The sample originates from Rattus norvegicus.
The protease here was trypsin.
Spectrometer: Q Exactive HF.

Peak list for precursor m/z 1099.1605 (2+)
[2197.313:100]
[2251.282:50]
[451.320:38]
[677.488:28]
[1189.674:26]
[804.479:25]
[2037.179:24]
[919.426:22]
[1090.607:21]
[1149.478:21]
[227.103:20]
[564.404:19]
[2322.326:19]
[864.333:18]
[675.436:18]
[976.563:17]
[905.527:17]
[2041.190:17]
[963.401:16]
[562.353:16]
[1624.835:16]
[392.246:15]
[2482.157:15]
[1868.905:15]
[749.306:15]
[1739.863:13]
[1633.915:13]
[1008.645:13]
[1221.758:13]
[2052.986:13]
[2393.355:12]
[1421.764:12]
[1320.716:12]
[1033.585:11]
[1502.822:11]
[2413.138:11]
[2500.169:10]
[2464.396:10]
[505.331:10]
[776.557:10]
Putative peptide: [+304.2071]-SLGIETAGGVMTVLIK[+304.2071] (85%); else [+304.2071]-SLGLETAGGVMTVLIK[+304.2071] (15%)
The sequence fits with Ile and with Leu.
Formula: C86[13C]14H175N19[15N]4O28S
Explained intensity: 57%
Measured neutral mass: 2196.306 Da
Order not fixed by the main ion series: none
Fragment ions for the first candidate: 2197.313 p; 451.320 y1; 677.488 y3; 1189.674 b10; 804.479 b5; 1090.607 b9; 564.404 y2; 675.436 b4; 976.563 b7; 905.527 b6; 562.353 b3; 392.246 b1; 1633.915 b14; 1008.645 y6; 1221.758 y9; 1421.764 b12; 1320.716 b11; 1033.585 b8; 1502.822 b13-H2O; 505.331 b2; 776.557 y4